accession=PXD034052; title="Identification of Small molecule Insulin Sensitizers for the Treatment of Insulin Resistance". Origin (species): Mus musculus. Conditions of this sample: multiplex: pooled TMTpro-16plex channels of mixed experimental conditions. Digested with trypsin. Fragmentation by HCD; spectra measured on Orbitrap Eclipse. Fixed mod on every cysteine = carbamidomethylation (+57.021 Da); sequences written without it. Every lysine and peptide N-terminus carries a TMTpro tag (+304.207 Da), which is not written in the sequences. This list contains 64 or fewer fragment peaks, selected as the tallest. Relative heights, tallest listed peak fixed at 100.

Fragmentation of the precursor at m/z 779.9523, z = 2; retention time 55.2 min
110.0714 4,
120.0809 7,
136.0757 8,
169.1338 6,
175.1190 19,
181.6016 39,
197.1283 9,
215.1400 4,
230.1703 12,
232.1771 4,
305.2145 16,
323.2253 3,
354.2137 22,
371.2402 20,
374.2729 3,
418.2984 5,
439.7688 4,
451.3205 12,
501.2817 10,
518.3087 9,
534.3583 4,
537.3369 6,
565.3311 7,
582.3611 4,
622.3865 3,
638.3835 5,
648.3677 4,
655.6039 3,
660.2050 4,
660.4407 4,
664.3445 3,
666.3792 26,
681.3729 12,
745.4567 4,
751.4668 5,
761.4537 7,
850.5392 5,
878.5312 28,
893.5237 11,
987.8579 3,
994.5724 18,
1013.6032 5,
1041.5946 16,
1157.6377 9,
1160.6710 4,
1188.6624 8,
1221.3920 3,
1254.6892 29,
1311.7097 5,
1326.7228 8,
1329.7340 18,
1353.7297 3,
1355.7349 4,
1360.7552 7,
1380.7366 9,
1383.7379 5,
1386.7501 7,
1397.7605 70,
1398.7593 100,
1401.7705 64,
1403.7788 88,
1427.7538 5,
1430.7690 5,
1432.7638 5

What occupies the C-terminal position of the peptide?
R = arginine.

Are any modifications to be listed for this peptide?
No, none.

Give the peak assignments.
* 175.1190 = y(1) +R
* 371.2402 = y(3) +PV
* 518.3087 = y(4) +F
* 681.3729 = y(5) +Y
* 893.5237 = y(7) +IV
* 994.5724 = y(8) +T
* 1157.6377 = y(9) +Y
* 565.3311 = b(2) +PY
* 666.3792 = b(3) +T
* 878.5312 = b(5) +IV
* 1041.5946 = b(6) +Y
* 1188.6624 = b(7) +F
* 354.2137 = y(3)-NH3
* 501.2817 = y(4)-NH3
* 664.3445 = y(5)-NH3
* 648.3677 = b(3)-H2O
* 761.4537 = b(4)-H2O
* 374.2729 = a(1)
* 537.3369 = a(2)
* 638.3835 = a(3)
* 850.5392 = a(5)
* 1013.6032 = a(6)
* 1160.6710 = a(7)
* 120.0809 = imm. F
* 136.0757 = imm. Y
* 305.2145 = intact tag

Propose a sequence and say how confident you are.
{"PYTIVYFPVR": 0.99}

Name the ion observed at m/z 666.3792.
The m/z 666.3792 peak is b(3), meaning the first 3 residues (PYT), charge 1+.

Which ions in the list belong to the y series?
y1, y3, y4, y5, y7, y8 and y9.

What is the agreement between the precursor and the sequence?
The error is +1.3 ppm, given a calculated m/z of 779.9513.

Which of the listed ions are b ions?
b2, b3, b5, b6 and b7.